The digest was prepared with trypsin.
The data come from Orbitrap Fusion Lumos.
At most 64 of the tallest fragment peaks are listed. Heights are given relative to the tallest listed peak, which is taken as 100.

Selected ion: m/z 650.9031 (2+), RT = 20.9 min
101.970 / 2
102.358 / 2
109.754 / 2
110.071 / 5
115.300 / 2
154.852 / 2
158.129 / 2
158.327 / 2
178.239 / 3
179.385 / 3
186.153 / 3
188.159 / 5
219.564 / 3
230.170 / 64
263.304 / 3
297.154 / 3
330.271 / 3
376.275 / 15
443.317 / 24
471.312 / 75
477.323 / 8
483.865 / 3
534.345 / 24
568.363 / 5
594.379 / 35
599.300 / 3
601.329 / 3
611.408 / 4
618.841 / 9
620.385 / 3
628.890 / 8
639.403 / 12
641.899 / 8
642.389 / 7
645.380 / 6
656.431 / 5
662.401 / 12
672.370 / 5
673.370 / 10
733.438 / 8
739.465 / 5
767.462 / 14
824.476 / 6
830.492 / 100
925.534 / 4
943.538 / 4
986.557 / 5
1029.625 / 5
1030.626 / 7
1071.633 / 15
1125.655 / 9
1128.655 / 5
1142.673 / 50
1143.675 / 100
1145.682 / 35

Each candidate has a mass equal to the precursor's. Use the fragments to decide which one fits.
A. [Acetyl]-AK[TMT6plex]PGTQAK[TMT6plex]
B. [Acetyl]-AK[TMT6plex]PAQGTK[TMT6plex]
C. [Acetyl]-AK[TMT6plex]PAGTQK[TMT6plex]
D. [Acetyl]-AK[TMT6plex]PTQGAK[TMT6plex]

B

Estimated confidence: 99%
Ion assignments:
830.492 y6
471.312 b2
230.170 cleaved tag
594.379 y7^2
443.317 a2
534.345 y3
376.275 y1
767.462 b5
662.401 y4
639.403 b4
733.438 y5
477.323 y2
641.899 parent-H2O^2
642.389 parent-NH3^2
645.380 y4-NH3
824.476 b6
739.465 a5
568.363 b3
925.534 b7
611.408 a4
297.154 internal-PAQ